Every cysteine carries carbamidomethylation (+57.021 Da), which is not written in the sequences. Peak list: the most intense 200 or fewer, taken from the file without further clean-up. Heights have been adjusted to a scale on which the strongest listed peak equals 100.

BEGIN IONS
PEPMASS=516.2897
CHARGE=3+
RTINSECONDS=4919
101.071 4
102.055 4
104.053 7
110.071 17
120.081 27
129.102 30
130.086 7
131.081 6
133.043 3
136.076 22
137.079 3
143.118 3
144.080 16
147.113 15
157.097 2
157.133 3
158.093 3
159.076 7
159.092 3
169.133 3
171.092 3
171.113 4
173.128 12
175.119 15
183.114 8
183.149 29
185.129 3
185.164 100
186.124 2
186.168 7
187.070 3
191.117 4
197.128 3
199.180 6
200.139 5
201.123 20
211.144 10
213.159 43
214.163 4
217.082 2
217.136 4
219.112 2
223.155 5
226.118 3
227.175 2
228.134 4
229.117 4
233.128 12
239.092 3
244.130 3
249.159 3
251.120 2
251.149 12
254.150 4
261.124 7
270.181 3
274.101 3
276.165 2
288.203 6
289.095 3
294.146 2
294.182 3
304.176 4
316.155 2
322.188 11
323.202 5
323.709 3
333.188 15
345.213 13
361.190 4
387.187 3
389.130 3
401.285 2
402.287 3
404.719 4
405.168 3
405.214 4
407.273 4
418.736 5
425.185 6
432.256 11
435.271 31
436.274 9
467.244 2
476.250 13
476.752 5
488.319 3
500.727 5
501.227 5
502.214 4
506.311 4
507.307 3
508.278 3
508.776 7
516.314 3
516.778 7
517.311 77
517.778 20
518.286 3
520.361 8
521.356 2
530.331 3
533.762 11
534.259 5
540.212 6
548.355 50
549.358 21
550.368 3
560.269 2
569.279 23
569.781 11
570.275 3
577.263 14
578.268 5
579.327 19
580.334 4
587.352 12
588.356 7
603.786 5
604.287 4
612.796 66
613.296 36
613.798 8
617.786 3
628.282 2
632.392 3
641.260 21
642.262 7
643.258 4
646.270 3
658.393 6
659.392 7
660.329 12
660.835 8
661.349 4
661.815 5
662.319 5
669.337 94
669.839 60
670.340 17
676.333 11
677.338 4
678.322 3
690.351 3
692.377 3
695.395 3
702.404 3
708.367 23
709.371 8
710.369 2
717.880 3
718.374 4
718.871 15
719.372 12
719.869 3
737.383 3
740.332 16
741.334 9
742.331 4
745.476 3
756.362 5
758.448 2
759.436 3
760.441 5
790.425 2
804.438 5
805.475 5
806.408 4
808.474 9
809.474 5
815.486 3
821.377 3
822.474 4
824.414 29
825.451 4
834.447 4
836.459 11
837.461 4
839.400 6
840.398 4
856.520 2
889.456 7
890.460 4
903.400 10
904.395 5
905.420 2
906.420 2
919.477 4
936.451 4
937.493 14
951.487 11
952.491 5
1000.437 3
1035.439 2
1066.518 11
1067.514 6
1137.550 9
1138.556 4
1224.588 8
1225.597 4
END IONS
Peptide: VGIIGGAGYTAGELIR (prob. 0.90)
Precursor error: -2.7 ppm | Cleavages seen: 9 of 15 | From protein: N-acetyl-gamma-glutamyl-phosphate reductase (argC, A0A6N2X7L3) | Residues: 4-19 | Species: Bacteroides intestinalis | Precursor neutral mass: 1545.847 Da
Matched peaks:
mz,ion
102.055,E immonium
129.102,a2+
136.076,Y immonium
137.079,Y immonium M+1
157.097,b2+
158.093,y1-NH3+
175.119,y1+
270.181,b3+
288.203,y2+
294.182,y5++
401.285,y3+
530.331,y4+
587.352,y5+
588.356,y5+ M+1
658.393,y6+
759.436,y7+
Probably mixed in: HLALLPYVTDMM[+15.9949]K, charge 3, m/z 516.60; its peaks: y1+ 147.113, b2+ 251.149, y2+ 294.146, b3+ 322.188, y3+ 425.185, b4+ 435.271, y4+ 540.212, b5+ 548.355, y5+ 641.260, y6+ 740.332, b7+ 808.474, y7+ 903.400

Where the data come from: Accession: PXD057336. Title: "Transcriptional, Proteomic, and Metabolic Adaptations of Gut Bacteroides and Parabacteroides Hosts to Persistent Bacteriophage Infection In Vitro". The enzyme used for digestion was trypsin. For these measurements the instrument was Orbitrap Exploris 480 and fragmentation was done by HCD.